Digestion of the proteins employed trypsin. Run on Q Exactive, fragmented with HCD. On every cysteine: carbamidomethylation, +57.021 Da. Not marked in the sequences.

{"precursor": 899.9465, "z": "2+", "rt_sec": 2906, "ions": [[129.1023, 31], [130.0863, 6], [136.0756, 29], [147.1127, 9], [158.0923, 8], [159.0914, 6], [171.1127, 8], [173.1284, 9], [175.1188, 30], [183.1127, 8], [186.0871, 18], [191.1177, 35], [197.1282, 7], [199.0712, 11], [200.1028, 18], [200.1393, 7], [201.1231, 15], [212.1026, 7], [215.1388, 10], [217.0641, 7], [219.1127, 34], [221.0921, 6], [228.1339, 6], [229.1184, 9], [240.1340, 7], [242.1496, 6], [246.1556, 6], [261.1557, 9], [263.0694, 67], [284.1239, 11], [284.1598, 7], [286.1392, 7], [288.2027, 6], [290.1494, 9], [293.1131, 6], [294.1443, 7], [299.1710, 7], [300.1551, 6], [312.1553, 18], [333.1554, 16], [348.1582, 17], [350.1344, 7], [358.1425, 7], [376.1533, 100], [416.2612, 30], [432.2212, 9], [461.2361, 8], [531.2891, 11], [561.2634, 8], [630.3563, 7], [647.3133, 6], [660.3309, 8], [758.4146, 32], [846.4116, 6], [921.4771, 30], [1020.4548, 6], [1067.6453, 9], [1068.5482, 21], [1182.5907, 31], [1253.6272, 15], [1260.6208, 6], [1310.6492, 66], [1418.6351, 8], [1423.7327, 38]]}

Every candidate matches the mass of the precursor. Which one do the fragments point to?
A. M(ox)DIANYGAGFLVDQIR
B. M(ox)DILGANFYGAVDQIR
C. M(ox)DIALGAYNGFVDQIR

Choice B (M(ox)DILGANFYGAVDQIR). How many b and y ions does each candidate match? 8 for A, 14 for B and 9 for C.

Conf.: 0.99
Ions assigned:
| m/z | ion |
|---|---|
| 376.15 | b3 |
| 263.07 | b2 |
| 1310.65 | y12 |
| 1423.73 | y13 |
| 758.41 | y7 |
| 1182.59 | y10 |
| 416.26 | y3 |
| 175.12 | y1 |
| 921.48 | y8 |
| 136.08 | immonium Y |
| 1068.55 | y9 |
| 312.16 | b3-CH4SO |
| 186.09 | int(AN) |
| 348.16 | a3 |
| 333.16 | int(ANF) |
| 1253.63 | y11 |
| 201.12 | int(DI-CO) |
| 531.29 | y4 |
| 199.07 | b2-CH4SO |
| 229.12 | int(DI) |
| 171.11 | int(LG) |
| 158.09 | y1-NH3 |
| 286.14 | int(AVD) |
| 358.14 | b3-H2O |
| 630.36 | y5 |
| 242.15 | int(QI) |
| 647.31 | y12-NH3++ |
| 221.09 | int(YG) |
| 288.20 | y2 |
| 228.13 | int(GAV) |